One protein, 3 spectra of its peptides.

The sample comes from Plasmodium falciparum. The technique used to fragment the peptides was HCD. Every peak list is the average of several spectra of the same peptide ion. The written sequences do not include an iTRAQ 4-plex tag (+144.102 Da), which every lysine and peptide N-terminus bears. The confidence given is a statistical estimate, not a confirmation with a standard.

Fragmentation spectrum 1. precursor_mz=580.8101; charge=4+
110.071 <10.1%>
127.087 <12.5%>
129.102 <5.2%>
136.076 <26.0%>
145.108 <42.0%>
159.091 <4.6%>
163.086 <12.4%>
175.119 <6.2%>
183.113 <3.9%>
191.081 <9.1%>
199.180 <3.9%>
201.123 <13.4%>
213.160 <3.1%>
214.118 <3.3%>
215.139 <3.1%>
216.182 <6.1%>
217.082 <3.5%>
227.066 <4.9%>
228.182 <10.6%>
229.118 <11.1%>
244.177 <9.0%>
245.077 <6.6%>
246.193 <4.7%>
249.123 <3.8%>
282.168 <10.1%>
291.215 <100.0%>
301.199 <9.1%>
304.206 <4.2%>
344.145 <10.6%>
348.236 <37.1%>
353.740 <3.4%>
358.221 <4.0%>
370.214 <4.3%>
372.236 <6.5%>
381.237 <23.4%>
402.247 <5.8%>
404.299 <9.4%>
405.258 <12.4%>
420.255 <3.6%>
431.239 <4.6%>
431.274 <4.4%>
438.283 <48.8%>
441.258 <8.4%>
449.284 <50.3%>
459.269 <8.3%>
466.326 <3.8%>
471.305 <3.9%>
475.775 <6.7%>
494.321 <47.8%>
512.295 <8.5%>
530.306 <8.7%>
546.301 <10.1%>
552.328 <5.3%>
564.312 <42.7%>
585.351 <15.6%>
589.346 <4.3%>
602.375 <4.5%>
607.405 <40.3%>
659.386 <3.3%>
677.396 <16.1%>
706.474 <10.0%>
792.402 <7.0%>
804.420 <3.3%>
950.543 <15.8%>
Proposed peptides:
- VQSAFDIKEEGNEFFK: 99%
Ions assigned: 145.11 -> tag ion | 216.18 -> a1 | 244.18 -> b1 | 291.22 -> y1 | 372.24 -> b2 | 431.27 -> a3 | 438.28 -> y2 | 441.26 -> b3-H2O | 459.27 -> b3 | 512.30 -> b4-H2O | 530.31 -> b4 | 585.35 -> y3 | 589.35 -> b8++ | 792.40 -> b6

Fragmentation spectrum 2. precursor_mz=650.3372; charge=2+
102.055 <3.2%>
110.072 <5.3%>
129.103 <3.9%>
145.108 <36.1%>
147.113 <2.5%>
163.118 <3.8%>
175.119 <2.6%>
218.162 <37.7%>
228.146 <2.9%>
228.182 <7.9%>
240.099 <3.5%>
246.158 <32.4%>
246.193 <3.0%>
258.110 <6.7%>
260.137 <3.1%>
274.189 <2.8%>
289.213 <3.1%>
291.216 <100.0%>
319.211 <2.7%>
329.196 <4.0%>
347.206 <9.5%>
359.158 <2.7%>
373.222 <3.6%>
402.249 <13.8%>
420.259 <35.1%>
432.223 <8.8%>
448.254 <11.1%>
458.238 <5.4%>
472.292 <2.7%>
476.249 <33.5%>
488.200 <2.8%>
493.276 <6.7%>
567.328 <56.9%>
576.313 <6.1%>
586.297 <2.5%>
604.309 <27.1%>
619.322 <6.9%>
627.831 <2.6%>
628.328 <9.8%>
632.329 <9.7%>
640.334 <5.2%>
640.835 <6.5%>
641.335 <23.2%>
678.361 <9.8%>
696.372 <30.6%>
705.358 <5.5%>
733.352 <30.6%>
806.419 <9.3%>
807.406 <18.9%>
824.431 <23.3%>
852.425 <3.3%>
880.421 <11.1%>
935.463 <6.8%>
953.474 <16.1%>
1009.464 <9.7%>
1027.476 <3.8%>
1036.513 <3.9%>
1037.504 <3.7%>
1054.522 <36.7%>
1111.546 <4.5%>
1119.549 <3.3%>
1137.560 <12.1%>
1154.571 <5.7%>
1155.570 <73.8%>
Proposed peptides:
- TTEQEFEK: 99%
Ions assigned: 102.06 -> imm E | 145.11 -> tag ion | 218.16 -> a1 | 240.10 -> EQ-H2O internal | 246.16 -> b1 | 258.11 -> EQ internal | 274.19 -> y1-NH3 | 291.22 -> y1 | 319.21 -> a2 | 329.20 -> b2-H2O | 347.21 -> b2 | 359.16 -> TEQ internal | 402.25 -> y2-H2O | 420.26 -> y2 | 448.25 -> a3 | 458.24 -> b3-H2O | 476.25 -> b3 | 488.20 -> TEQE internal | 567.33 -> y3 | 576.31 -> a4 | 586.30 -> b4-H2O | 604.31 -> b4 | 641.34 -> prec-H2O++ | 678.36 -> y4-H2O | 696.37 -> y4 | 705.36 -> a5 | 733.35 -> b5 | 806.42 -> y5-H2O | 807.41 -> y5-NH3 | 824.43 -> y5 | 852.43 -> a6 | 880.42 -> b6 | 935.46 -> y6-H2O | 953.47 -> y6 | 1009.46 -> b7 | 1036.51 -> y7-H2O | 1037.50 -> y7-NH3 | 1054.52 -> y7

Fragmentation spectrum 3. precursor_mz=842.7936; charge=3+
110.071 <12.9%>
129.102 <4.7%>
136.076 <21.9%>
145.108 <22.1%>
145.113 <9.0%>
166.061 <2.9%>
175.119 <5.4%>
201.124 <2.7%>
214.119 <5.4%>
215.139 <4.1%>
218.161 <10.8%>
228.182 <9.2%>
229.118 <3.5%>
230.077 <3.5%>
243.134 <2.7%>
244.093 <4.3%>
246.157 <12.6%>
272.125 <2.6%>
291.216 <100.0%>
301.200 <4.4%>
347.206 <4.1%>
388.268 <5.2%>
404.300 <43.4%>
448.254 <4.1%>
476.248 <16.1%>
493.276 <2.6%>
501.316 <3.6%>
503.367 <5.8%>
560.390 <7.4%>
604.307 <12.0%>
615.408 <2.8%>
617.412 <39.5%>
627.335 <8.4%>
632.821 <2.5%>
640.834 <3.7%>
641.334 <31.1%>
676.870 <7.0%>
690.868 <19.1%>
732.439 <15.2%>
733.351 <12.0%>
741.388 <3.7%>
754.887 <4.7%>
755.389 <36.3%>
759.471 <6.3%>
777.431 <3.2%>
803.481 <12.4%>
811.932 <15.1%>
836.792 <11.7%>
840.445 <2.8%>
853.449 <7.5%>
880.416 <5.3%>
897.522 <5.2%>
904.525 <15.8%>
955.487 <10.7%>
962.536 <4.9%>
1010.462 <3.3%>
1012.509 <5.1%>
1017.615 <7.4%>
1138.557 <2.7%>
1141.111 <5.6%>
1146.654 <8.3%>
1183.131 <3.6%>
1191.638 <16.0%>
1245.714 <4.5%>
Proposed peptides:
- TTEQEFEKVELTADGGVIK: 99%
Ions assigned: 145.11 -> tag ion | 201.12 -> VE-CO internal | 214.12 -> GGV internal | 215.14 -> LT internal | 218.16 -> a1 | 229.12 -> VE internal | 230.08 -> DGG internal | 243.13 -> EL internal | 244.09 -> ADG internal | 246.16 -> b1 | 291.22 -> y1 | 347.21 -> b2 | 404.30 -> y2 | 448.25 -> a3 | 476.25 -> b3 | 501.32 -> EKV internal | 503.37 -> y3 | 560.39 -> y4 | 604.31 -> b4 | 617.41 -> y5 | 632.82 -> b8-NH3++ | 641.33 -> b8++ | 690.87 -> b9++ | 732.44 -> y6 | 733.35 -> b5 | 755.39 -> b10++ | 803.48 -> y7 | 811.93 -> b11++ | 836.79 -> prec-H2O+++ | 853.45 -> b12-H2O++ | 880.42 -> b6 | 897.52 -> y14++ | 904.53 -> y8 | 955.49 -> b14++ | 1012.51 -> b16++ | 1017.62 -> y9 | 1141.11 -> y18++ | 1146.65 -> y10 | 1245.71 -> y11

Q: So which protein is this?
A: Peptidyl-prolyl cis-trans isomerase FKBP35 (FKBP35, Q8I4V8).

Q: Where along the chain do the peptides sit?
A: TTEQEFEK (2-9), TTEQEFEKVELTADGGVIK (2-20), VQSAFDIKEEGNEFFK (141-156).

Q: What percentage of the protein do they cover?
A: They account for 35 of the protein's 304 residues (12%).